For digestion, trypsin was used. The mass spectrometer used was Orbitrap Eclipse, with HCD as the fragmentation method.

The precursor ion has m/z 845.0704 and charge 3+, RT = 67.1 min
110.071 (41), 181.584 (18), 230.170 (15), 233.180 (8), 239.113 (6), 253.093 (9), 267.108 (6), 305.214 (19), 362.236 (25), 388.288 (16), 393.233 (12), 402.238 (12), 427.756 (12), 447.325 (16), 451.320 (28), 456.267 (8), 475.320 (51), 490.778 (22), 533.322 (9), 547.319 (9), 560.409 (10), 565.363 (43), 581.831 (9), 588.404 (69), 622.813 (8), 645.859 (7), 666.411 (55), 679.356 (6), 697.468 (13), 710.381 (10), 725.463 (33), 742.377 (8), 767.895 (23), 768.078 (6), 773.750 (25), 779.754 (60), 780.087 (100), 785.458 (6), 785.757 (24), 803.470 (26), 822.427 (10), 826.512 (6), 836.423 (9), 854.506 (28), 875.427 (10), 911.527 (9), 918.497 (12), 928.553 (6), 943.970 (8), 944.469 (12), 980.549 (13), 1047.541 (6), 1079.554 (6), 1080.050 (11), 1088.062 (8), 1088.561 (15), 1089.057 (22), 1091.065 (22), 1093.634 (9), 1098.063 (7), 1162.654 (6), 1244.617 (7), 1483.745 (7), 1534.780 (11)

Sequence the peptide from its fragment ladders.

Precursor record: m/z 845.0704 | charge 3+ | neutral mass 2532.189 Da.

y-ion series, C-terminus onward, starting at 19.018 (water plus a proton):
y1 451.320: +432.302 = K(+304.21)
y2 565.363: +114.043 = N
y3 666.411: +101.048 = T
y4 803.470: +137.059 = H
y5 918.497: +115.027 = D
y6 1047.541: +129.044 = E
MH+ exceeds the last y ion by 1485.66, corresponding to a stretch that the mass alone does not identify

b ladder (N-terminus first), start = proton (1.007):
b1 362.236: +361.229 = G with the terminal +304.21
b2 475.320: +113.084 = L/I
b3 588.404: +113.084 = L/I
b4 725.463: +137.059 = H
b5 854.506: +129.043 = E
b6 911.527: +57.021 = G

From b 911.527, y 1047.541 and the neutral mass: 575.14 = a stretch that the mass alone does not identify

Result: (tmtpro)-GLLHEG<575.14>EDHTNK(tmtpro), incomplete where a mass is shown. I and L are not distinguished.

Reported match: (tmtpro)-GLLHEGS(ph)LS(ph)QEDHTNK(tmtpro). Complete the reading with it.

575.14 Da is S(ph)LS(ph)Q, whose residues add up to 575.139.
The whole peptide comes to 2532.191 Da, against 2532.189 measured.

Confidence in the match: very high, 99%
Assigned peaks: 588.404 b3; 666.411 y3; 475.320 b2; 565.363 y2; 110.071 Imm-H; 725.463 b4; 854.506 b5; 451.320 y1; 803.470 y4; 362.236 b1; 490.778 b7-H3PO4(2+); 305.214 tag ion; 447.325 a2; 697.468 a4; 980.549 b7-H3PO4; 427.756 b5(2+); 393.233 y4-H2O(2+); 918.497 y5; 402.238 y4(2+); 560.409 a3; 911.527 b6; 547.319 b8-H3PO4(2+); 1093.634 b8-H3PO4; 253.093 int(DH); 622.813 y8-H3PO4(2+); 456.267 b6(2+); 1244.617 y8-H3PO4; 826.512 a5; 1047.541 y6; 267.108 int(HE); 785.458 y4-H2O; 679.356 y9-H3PO4(2+); 239.113 int(HT)